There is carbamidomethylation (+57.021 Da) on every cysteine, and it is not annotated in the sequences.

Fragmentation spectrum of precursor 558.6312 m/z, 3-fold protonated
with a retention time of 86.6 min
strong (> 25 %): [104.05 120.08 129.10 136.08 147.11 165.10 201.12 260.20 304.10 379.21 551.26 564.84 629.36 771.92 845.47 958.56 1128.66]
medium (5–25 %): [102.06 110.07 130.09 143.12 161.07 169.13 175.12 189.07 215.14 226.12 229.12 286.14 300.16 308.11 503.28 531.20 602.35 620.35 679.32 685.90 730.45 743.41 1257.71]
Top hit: MGDIEGLIDKVNELK [almost certain, 99%]
Formula: C72H124N18O25S
Calculated monoisotopic mass: 1672.8706 Da
Share of listed intensity explained: 66%
Bonds covered: 12 of 14
Taxon: Homo sapiens
Neutral mass: 1672.872 Da
Explained peaks:
102.06  imm(E)
104.05  imm(M)
129.10  y1-H2O
130.09  y1-NH3
147.11  y1
161.07  a2
189.07  b2
201.12  int DI-CO
229.12  int DI
260.20  y2
286.14  int GDI
300.16  int IEG
304.10  b3
503.28  y4
564.84  y10++
602.35  y5
620.35  y11-H2O++
629.36  y11++
685.90  y12++
730.45  y6
743.41  y13++
771.92  y14++
845.47  y7
958.56  y8
1128.66  y10
1257.71  y11

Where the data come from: Sample from Homo sapiens. Sample conditions: material: kidney tissue; method: LC-MS/MS, Q Exactive HF. Dissociation method: HCD.